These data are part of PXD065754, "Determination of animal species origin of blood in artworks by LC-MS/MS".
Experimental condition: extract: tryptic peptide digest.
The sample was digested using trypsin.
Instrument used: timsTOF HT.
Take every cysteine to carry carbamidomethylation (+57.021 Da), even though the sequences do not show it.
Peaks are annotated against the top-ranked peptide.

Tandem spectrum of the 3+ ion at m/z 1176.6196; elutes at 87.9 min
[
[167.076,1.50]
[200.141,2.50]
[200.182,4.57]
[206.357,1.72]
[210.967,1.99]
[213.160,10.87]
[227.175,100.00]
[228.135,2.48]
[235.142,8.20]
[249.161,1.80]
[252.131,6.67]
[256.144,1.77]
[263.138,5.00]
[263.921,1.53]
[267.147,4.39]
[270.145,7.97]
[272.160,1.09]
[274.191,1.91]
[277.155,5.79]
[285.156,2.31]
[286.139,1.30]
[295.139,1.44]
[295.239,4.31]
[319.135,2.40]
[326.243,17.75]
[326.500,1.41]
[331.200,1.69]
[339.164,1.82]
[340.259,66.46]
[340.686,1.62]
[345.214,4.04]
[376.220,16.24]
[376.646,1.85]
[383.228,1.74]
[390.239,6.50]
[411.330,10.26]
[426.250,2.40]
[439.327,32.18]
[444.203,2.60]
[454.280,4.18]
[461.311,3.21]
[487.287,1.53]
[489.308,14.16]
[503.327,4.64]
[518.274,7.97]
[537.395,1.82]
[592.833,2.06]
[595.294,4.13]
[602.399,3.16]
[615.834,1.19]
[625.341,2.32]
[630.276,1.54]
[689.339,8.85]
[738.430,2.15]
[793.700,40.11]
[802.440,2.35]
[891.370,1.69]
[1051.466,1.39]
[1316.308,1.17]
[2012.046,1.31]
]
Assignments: y4 at 518.274; y6 +GN at 689.339; b2 +LL at 227.175; b3 +I at 340.259; b4 +V at 439.327; y4-64 at 454.280; y6-64 at 625.341; a4 at 411.330; int(NL-28) at 200.141; int(IV) at 213.160; int(NL) at 228.135; int(VY-28) at 235.142; int(VY) at 263.138; int(PTA) at 270.145; int(GNL) at 285.156; int(SPT) at 286.139; int(LIV) at 326.243; int(IVY) at 376.220; int(PTAI) at 383.228; int(LIVY) at 489.308
Putative peptide: LLIVYPWTQRFFSSFGNLSSPTAILGNPM[+15.9949]VR, probability 0.90
Monoisotopic mass: 3526.8435 Da
Matched intensity: 70%
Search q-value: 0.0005
Residues the ladder does not order: Y5-L25, G26-N27, P28-R31